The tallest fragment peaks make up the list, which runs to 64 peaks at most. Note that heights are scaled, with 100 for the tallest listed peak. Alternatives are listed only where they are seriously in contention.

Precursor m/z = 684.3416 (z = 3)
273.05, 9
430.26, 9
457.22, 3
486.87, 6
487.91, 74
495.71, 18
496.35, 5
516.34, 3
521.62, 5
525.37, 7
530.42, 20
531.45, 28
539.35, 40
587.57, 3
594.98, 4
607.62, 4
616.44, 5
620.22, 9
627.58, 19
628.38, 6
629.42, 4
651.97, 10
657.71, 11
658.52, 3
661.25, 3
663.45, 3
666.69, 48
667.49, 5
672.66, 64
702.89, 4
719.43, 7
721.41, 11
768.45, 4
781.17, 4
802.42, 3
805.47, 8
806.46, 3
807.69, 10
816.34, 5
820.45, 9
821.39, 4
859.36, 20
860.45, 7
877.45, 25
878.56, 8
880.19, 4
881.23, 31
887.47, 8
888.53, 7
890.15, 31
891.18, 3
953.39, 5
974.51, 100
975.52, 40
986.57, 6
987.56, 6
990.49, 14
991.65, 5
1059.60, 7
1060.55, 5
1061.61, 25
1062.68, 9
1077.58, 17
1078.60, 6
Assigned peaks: b2 (273.05); y3 (457.22); y8++ (487.91); b9++ (495.71); b10-H2O++ (530.42); y9++ (531.45); b10++ (539.35); b5 or y4 (620.22); y12++ (666.69); b6 (719.43); y5 (721.41); y14++ (781.17); y15++ (816.34); y6 or b7 (820.45); b8-H2O or y7-H2O (859.36); y7 or b8 (877.45); y16++ (890.15); y8 (974.51); y8 isotope (975.52); b9 (990.49); b9 isotope (991.65); y9 (1061.61); y9 isotope (1062.68); b10 (1077.58); b10 isotope (1078.60)
Possible sequences:
* (cam)-NTFAEVTGLSPGVTYYFK (0.70)
* something unlisted (0.30)

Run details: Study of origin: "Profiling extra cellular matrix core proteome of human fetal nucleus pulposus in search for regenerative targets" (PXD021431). The sample material stems from Homo sapiens. The study compares the core extracellular matrix proteome of human fetal and healthy adult intervertebral disc nucleus pulposus to find proteins with regenerative potential, with degenerated discs as an additional comparison group. Proteins were extracted from disc tissue, pre-fractionated by SDS-PAGE and analysed label-free by LC-MS/MS. Experimental condition: material: nucleus pulposus tissue; extract: total protein (RIPA and 2% SDS), SDS-PAGE pre-fractionated. Proteins were proteolysed with trypsin. Run on LTQ Orbitrap Velos, fragmented with CID. Fragments were measured at unit resolution, so match them within 0.5 m/z.